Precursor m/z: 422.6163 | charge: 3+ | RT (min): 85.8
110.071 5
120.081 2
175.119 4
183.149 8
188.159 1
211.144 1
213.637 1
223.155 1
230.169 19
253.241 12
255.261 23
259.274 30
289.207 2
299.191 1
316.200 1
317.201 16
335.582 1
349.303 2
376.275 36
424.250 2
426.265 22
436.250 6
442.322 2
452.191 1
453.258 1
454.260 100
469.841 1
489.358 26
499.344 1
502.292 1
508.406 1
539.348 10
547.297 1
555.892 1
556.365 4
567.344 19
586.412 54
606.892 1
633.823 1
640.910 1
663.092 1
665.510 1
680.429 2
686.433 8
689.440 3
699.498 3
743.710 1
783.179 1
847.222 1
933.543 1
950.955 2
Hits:
1. [TMT6plex]-SHILPIK[TMT6plex], 0.99
Mods: a TMT 6/10/11-plex tag on the N-terminus and a TMT 6/10/11-plex tag on K7 | Chemical formula: C54[13C]8H106N12[15N]2O13 | Precursor mass error: -0.2 ppm | Intensity explained: 73% | Backbone bonds with an ion: 6 of 6 | Precursor neutral mass: 1264.827 Da | Stretches of unproven order: none
Ions assigned: 454.260 is b2; 586.412 is y3; 376.275 is y1; 489.358 is y2; 426.265 is a2; 230.169 is cleaved tag; 567.344 is b3; 317.201 is b1; 539.348 is a3; 183.149 is internal LP-CO; 436.250 is b2-H2O; 110.071 is imm(H); 699.498 is y4; 680.429 is b4; 289.207 is a1; 211.144 is internal LP

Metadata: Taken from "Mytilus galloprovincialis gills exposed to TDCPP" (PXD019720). Species sampled: Mytilus galloprovincialis. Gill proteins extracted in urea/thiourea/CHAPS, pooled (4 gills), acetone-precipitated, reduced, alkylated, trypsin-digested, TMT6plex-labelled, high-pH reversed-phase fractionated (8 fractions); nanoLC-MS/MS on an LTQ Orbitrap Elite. Recorded for this sample: run type: fraction series; material: gills; mixed conditions: control, solvent control (acetone) and TDCPP 10 µg/L at 7 and 28 days; extract: high pH reversed-phase peptide fraction; fraction: fraction 7. Proteolytic enzyme: trypsin. These spectra were measured on LTQ Orbitrap Elite.